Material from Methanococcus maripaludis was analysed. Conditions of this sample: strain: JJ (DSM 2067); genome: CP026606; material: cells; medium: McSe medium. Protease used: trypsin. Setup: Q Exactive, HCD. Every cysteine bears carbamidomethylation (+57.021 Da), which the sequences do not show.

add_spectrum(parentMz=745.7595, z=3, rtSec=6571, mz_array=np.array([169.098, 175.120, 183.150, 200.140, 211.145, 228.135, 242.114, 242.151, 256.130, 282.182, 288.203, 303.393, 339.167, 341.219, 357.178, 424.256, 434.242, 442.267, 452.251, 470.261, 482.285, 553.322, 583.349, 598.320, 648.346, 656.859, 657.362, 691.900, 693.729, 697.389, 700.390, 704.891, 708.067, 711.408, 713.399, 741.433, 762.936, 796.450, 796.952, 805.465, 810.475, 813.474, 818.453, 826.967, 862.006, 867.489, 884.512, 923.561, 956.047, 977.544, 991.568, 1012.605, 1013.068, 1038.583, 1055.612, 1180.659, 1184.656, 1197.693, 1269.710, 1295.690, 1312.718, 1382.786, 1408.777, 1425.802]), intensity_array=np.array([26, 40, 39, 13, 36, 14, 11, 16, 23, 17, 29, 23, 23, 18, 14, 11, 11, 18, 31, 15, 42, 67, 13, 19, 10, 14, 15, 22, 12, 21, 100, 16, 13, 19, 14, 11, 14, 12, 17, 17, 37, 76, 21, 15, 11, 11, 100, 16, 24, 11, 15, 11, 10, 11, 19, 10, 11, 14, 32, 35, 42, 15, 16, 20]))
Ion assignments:
m/z 175.120: y1
m/z 288.203: y2
m/z 1055.612: y8
m/z 1184.656: y9
m/z 1312.718: y11
m/z 656.859: y11^2
m/z 1425.802: y12
m/z 713.399: y12^2
m/z 762.936: y13^2
m/z 826.967: y14^2
m/z 977.544: y17^2
m/z 1013.068: y18^2
m/z 708.067: y19^3
m/z 211.145: b2
m/z 282.182: b3
m/z 470.261: b5
m/z 583.349: b6
m/z 711.408: b7
m/z 810.475: b8
m/z 923.561: b9
m/z 1180.659: b12
m/z 1408.777: b13
m/z 704.891: b13^2
m/z 796.952: b15^2
m/z 1038.583: y8-NH3
m/z 1295.690: y11-NH3
m/z 648.346: y11-NH3^2
m/z 818.453: y14-NH3^2
m/z 452.251: b5-H2O
m/z 183.150: a2
m/z 442.267: a5
m/z 169.098: int. PA
m/z 200.140: int. QV-CO
m/z 228.135: int. QV
m/z 242.151: int. IQ
m/z 256.130: int. PAS
m/z 341.219: int. IQV
m/z 357.178: int. PAST
m/z 598.320: int. PASTIQ
m/z 657.362: y11^2 isotope
Best match: LPASTIQVIGAEK[Succinyl]ALFAHLR (65%)
Observed mass: 2234.257 Da